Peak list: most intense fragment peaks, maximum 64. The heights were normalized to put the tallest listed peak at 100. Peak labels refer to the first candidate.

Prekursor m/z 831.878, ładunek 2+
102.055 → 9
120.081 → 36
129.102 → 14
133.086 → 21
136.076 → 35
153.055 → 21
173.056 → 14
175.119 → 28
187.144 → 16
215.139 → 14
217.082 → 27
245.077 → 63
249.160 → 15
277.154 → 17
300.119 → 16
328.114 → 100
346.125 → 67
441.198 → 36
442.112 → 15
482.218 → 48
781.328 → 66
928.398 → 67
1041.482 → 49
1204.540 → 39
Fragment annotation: 328.114 -> b3-H2O | 928.398 -> y7 | 346.125 -> b3 | 781.328 -> y6 | 245.077 -> b2 | 1041.482 -> y8 | 482.218 -> y3 | 1204.540 -> y9 | 120.081 -> Imm-F | 441.198 -> b4-H2O | 136.076 -> Imm-Y | 175.119 -> y1 | 217.082 -> a2 | 277.154 -> LY internal | 187.144 -> TL-CO internal | 300.119 -> PSD internal | 249.160 -> LY-CO internal | 215.139 -> TL internal | 102.055 -> Imm-E
What it could be:
  DETLYIFPSDFC(cam)R, probability 0.99
Chemical formula: C75H107N17O24S
Monoisotopic mass: 1661.7396 Da
Backbone bonds with an ion: 8 of 12
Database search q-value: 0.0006
Protein: Lysosome membrane protein 2 (Scarb2, P27615)
Precursor neutral mass: 1661.741 Da
Order not fixed by the main ion series: D1-E2, P8-D10, F11-C12

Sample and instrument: The material is from Rattus norvegicus. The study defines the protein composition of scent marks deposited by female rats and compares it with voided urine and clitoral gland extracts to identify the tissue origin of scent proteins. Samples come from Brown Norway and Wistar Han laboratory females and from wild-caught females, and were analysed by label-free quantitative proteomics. The sample: method: nanoLC-MS/MS, data-dependent acquisition, label-free. Proteolysis: trypsin.